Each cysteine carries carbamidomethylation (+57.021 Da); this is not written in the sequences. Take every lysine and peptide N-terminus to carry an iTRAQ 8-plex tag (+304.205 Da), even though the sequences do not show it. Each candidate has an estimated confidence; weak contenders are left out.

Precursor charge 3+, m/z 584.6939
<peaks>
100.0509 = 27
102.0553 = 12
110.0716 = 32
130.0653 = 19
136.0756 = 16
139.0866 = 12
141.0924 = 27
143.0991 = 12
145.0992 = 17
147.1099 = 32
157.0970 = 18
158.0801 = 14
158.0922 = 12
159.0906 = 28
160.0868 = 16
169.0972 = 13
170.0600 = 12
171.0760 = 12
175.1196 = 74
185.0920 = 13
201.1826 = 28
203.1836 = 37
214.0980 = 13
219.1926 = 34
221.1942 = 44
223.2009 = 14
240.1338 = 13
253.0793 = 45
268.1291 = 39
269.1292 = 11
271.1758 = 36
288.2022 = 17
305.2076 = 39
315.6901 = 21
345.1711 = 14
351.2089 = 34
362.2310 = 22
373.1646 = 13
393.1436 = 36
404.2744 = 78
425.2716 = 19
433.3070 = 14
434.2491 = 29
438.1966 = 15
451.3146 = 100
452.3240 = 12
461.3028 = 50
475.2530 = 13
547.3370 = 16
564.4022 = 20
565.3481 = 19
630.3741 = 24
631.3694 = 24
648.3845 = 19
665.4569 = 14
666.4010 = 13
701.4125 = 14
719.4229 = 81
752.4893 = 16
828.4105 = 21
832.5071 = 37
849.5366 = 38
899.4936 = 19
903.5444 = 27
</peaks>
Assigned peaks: {"y1 +K": 451.3146, "y2 +I": 564.4022, "y3 +T": 665.4569, "y4 +S": 752.4893, "y5 +P": 849.5366, "y5^2": 425.2716, "b1 +E": 434.2491, "b2 +I": 547.3370, "b3 +T": 648.3845, "b4 +A": 719.4229, "b5 +L": 832.5071, "b6 +A": 903.5444, "y1-18": 433.3070, "b3-18": 630.3741, "b4-18": 701.4125, "imm. E": 102.0553}
Proposed sequence: EITALAPSTIK (confidence 0.50); or EITALAPSTLK (confidence 0.50)
Leucine and isoleucine cannot be told apart here.

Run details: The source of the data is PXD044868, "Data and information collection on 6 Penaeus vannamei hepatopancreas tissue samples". Sample organism: Penaeus vannamei. Recorded for this sample: material: hepatopancreas; treatment: white spot syndrome virus infection; time: 12 h post infection. Digestion was done with trypsin. Instrument | Q Exactive HF.